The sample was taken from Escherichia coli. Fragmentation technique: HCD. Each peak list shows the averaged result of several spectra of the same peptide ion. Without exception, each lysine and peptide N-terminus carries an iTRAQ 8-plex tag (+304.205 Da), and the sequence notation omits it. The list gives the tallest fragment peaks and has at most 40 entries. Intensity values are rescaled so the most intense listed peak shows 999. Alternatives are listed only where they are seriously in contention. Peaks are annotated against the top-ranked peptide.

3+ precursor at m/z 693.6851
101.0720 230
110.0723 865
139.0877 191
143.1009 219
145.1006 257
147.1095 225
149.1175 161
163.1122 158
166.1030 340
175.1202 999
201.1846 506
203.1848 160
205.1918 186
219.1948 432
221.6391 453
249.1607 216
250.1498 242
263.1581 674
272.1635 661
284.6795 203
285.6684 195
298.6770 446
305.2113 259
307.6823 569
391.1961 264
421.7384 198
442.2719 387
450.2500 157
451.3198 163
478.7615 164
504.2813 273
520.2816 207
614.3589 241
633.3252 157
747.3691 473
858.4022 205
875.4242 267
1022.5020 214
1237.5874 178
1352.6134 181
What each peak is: 175.1202 y1; 391.1961 y3; 504.2813 y4; 633.3252 y5; 747.3691 y6; 875.4242 y7; 1022.5020 y8; 1237.5874 y11; 1352.6134 y12; 442.2719 b1; 221.6391 b1^2+; 272.1635 b2^2+; 614.3589 b3; 307.6823 b3^2+; 421.7384 b5^2+; 450.2500 b6^2+; 478.7615 b7^2+; 858.4022 y7-NH3; 263.1581 b2-H2O^2+; 298.6770 b3-H2O^2+; 520.2816 b8-H2O^2+; 101.0720 imm Q; 110.0723 imm H; 305.2113 intact tag
Assignment: HTAIDGGTFQNEITDR (0.99)
PTMs: only the fixed ones; Formula: C81[13C]7H139N26[15N]O31; Monoisotopic mass: 2078.0336 Da; Matched intensity: 69%; Backbone bonds with an ion: 14 of 15; Source protein: Alkyl hydroperoxide reductase subunit F (ahpF, P35340); Order taken from the database: T14-D15